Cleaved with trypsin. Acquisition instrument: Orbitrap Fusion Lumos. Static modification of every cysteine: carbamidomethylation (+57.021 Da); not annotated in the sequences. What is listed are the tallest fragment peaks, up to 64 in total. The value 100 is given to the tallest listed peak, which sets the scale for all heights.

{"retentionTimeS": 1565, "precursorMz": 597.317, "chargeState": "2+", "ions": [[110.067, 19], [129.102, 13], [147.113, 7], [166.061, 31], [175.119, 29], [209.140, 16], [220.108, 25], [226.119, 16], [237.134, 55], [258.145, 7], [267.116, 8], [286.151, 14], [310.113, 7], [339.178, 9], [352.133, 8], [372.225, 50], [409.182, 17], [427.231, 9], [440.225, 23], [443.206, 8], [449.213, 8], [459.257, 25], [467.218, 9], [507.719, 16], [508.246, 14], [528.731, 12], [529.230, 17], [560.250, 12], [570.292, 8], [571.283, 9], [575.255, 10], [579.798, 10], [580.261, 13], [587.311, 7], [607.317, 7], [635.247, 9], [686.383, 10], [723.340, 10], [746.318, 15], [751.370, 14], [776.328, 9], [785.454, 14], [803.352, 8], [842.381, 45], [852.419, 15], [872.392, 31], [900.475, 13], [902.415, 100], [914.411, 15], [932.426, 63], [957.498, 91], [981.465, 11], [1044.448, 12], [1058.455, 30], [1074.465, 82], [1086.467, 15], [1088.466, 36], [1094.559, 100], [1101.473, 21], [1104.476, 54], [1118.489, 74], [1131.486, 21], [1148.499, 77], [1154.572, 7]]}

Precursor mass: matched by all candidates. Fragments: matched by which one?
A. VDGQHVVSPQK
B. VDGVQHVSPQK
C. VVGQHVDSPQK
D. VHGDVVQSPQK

D. Tally of matched b and y ions: 4 for A, 4 for B, 4 for C and 13 for D.

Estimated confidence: firm
Fragment ions: y1-H2O 129.10, y1 147.11, a2 209.14, b2 237.13, y2-NH3 258.15, int HGD 310.11, y3 372.23, b4 409.18, y4 459.26, b5 508.25, y5-NH3 570.29, y5 587.31, b6 607.32, y6 686.38, y7 785.45, y8 900.48, y9 957.50, y10 1094.56